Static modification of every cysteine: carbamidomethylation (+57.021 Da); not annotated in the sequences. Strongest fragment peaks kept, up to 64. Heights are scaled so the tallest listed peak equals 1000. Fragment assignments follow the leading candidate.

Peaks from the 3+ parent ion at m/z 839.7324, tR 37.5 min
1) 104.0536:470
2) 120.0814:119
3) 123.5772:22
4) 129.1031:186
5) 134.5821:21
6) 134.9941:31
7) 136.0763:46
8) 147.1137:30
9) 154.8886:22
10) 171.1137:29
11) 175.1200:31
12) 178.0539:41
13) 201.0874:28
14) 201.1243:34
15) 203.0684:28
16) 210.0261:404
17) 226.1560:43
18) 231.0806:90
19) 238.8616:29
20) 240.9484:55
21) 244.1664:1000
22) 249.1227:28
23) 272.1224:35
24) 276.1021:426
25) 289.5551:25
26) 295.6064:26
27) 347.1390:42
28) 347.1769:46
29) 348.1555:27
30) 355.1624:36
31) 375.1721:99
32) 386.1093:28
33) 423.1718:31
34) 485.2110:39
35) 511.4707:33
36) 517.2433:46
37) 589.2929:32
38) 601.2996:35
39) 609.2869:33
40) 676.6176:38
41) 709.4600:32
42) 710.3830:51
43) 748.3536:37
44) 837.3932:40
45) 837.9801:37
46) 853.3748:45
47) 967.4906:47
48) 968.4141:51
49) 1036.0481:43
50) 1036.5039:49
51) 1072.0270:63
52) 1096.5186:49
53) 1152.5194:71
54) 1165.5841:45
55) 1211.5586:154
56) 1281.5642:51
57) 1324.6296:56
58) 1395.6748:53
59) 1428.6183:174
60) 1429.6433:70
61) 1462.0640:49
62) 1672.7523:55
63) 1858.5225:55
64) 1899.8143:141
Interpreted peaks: y1 (147.1137); y2 (244.1664); y6 (710.3830); y9 (1096.5186); y10 (1211.5586); y11 (1324.6296); y12 (1395.6748); y18++ (1036.5039); y19++ (1072.0270); b3 (276.1021); b4 (375.1721); b6 (517.2433); y1-H2O (129.1031); y2-H2O (226.1560); y6-NH3++ (347.1769); internal VA (171.1137); internal AE (201.0874); internal TV (201.1243); internal AAE (272.1224); internal FEA (348.1555); Imm-M (104.0536); Imm-F (120.0814)
Possible identities:
* SGMVAAETVFEALDQEEHTIDPK	very high
Modifications: none; Monoisotopic mass: 2516.1741 Da; Explained intensity: 57%; Cleavages seen: 11 of 22; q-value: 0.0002; Source protein: Electron transfer flavoprotein-ubiquinone oxidoreductase (ACA1_052640, L8H783); Location: 409-431; Organism: Acanthamoeba castellanii; Precursor neutral mass: 2516.175 Da; Residues whose order the peaks leave open: S1-M3, E7-E11, Q15-E17, H18-D21

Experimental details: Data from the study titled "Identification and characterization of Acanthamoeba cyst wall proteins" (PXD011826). Sample: Acanthamoeba castellanii str. Neff. Sample details: strain: Neff; material: purified mature cyst walls. The proteins underwent trypsin digestion.